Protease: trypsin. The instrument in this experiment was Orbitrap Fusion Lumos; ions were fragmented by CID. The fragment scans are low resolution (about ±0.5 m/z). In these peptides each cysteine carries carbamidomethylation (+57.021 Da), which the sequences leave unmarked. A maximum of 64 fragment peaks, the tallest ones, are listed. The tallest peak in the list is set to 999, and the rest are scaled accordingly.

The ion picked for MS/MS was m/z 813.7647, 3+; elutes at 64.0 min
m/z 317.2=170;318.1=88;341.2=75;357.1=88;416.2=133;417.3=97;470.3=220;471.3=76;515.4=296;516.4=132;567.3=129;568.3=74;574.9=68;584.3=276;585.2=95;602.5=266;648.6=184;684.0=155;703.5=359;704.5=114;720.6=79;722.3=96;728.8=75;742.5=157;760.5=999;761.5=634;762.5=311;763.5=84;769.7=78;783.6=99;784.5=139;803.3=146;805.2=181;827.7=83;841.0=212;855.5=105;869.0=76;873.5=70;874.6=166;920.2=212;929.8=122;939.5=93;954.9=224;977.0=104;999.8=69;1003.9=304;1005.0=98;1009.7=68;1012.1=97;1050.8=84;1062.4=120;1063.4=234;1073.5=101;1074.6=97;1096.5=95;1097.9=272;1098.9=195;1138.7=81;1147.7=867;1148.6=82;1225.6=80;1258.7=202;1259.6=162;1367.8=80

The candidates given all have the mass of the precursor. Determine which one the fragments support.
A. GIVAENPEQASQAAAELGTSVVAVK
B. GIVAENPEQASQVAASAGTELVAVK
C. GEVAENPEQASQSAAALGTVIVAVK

It is A, GIVAENPEQASQAAAELGTSVVAVK.

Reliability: 99%
Interpreted peaks:
y3: 317.2
b4: 341.2
y4: 416.2
b5: 470.3
b5 M+1: 471.3
y5: 515.4
y5 M+1: 516.4
b6-NH3: 567.3
b6: 584.3
b6 M+1: 585.2
y6: 602.5
b13^2: 648.6
b14^2: 684.0
y7: 703.5
y7 M+1: 704.5
y8-H2O or y16-H2O^2: 742.5
y8: 760.5
y8 M+1: 761.5
b18^2: 869.0
y9: 873.5
b10: 1009.7
b22^2: 1062.4
b11: 1096.5
b23^2: 1097.9